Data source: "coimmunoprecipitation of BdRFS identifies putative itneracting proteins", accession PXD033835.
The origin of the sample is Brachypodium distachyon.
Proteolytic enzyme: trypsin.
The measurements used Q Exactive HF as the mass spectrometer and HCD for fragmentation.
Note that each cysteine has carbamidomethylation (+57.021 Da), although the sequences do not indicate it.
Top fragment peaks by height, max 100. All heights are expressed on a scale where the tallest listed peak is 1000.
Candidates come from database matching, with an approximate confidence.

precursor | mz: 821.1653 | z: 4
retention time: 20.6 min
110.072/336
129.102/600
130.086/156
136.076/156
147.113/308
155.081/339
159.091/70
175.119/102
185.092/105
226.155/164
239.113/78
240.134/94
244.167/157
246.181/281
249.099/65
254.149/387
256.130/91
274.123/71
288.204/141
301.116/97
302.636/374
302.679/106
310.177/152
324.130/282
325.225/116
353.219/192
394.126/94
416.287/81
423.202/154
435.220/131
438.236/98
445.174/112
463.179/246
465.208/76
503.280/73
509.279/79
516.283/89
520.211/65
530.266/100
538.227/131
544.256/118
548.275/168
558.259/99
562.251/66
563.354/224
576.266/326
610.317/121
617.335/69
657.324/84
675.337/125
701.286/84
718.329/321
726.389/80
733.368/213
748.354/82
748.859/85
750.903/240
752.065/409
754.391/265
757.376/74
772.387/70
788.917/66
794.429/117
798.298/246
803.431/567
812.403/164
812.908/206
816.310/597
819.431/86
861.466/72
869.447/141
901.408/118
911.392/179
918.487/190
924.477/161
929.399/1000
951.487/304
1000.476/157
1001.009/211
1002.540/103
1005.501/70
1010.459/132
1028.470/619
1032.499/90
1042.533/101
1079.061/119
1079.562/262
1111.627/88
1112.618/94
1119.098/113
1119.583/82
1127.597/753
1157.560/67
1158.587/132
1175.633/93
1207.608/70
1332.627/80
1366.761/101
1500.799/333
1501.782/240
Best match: EGHVDYDLVPGVVYTHPEVASVGKTEEQVK (prob. 99%)
Molecular formula: C146H225N37O49; Calculated mass: 3280.6252 Da; Precursor mass error: +2.1 ppm; Share of listed intensity explained: 58%; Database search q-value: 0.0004; Stretches of unproven order: E1-H3, G11-V12, P17-V19, A20-S21, T25-E26, E27-Q28
Assignments:
- 147.113: y1
- 246.181: y2
- 503.280: y4
- 733.368: y6
- 861.466: y7
- 918.487: y8
- 509.279: y9²⁺
- 1175.633: y11
- 1500.799: y14
- 750.903: y14²⁺
- 819.431: y15²⁺
- 951.487: y17²⁺
- 1001.009: y18²⁺
- 1079.061: y20²⁺
- 1127.597: y21²⁺
- 752.065: y21³⁺
- 324.130: b3
- 423.202: b4
- 538.227: b5
- 701.286: b6
- 816.310: b7
- 929.399: b8
- 465.208: b8²⁺
- 1028.470: b9
- 772.387: b14²⁺
- 129.102: y1-H2O
- 130.086: y1-NH3
- 1158.587: y11-NH3
- 1119.098: y21-NH3²⁺
- 520.211: b5-H2O
- 798.298: b7-H2O
- 911.392: b8-H2O
- 1010.459: b9-H2O
- 901.408: a8
- 1000.476: a9
- 155.081: internal-PG
- 239.113: internal-TH
- 254.149: internal-VPG
- 353.219: internal-VPGV
- 394.126: internal-DYD
- 516.283: internal-PGVVY
- 110.072: immonium H
- 136.076: immonium Y
- 1079.562: y20²⁺ isotope